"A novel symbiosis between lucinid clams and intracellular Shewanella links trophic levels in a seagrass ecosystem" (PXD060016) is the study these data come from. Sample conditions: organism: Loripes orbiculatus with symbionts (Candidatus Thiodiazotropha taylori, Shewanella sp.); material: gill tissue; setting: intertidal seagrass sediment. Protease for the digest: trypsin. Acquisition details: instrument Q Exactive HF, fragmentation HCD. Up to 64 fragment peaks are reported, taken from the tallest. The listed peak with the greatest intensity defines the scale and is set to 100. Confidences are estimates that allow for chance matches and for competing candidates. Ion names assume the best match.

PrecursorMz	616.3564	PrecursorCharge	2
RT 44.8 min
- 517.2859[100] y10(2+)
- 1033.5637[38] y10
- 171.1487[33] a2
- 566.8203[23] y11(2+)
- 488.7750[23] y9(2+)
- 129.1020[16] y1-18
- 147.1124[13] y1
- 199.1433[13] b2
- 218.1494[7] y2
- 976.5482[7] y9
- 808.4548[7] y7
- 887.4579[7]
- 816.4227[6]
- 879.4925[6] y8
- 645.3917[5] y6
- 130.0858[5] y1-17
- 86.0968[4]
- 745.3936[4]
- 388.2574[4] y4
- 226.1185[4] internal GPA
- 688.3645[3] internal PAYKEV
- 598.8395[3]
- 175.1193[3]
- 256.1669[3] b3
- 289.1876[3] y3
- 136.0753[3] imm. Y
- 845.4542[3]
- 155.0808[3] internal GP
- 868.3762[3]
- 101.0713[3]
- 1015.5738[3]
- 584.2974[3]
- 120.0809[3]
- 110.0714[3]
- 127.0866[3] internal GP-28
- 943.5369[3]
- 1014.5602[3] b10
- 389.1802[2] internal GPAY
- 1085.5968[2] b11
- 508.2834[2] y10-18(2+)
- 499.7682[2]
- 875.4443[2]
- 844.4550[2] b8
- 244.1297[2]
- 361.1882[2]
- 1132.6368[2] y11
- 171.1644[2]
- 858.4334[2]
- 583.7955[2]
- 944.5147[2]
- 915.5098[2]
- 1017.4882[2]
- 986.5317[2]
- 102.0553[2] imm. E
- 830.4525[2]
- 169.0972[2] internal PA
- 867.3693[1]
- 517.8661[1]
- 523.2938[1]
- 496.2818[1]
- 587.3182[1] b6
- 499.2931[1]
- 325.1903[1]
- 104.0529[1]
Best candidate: VVGPAYKEVAAK
Match confidence: 0.99
Alternative assignments: -
Mods: none
Chemical formula: C57H94N14O16
Precursor error: +0.8 ppm
Intensity explained: 81%
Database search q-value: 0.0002
Stretches of unproven order: K7-E8